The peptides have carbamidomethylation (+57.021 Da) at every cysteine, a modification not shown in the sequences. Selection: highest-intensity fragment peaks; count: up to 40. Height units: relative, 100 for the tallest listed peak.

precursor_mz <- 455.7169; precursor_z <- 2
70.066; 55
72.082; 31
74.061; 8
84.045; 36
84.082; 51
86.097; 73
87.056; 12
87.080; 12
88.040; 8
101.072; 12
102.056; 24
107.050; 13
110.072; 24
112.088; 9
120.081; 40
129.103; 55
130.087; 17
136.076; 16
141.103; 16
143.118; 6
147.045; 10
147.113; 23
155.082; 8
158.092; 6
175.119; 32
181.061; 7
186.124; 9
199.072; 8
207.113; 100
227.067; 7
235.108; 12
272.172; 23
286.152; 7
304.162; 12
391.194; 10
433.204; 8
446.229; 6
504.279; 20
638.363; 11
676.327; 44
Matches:
1. SFGDISER (0.99)
Monoisotopic mass: 909.4192 Da; Precursor mass error: +0.0 ppm; Cleavages seen: 5 of 7; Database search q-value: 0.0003; Protein's organism: Homo sapiens; Precursor neutral mass: 909.419 Da; Order not fixed by the main ion series: S1-F2, G3-D4
Fragment ions:
m/z 175.119: y1
m/z 304.162: y2
m/z 391.194: y3
m/z 504.279: y4
m/z 676.327: y6
m/z 235.108: b2
m/z 158.092: y1-17
m/z 286.152: y2-18
m/z 207.113: a2
m/z 84.045: immonium E-18
m/z 86.097: immonium L/I
m/z 88.040: immonium D
m/z 102.056: immonium E
m/z 112.088: immonium R-17
m/z 120.081: immonium F

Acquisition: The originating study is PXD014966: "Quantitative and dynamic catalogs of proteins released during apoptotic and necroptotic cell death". Taxon: Homo sapiens. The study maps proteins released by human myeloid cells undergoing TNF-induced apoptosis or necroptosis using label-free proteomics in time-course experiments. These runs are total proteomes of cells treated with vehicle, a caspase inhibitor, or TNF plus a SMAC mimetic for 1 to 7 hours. Recorded for this sample: time: 7 h; method: label-free. Digest: trypsin. The technique used to fragment the peptides was HCD.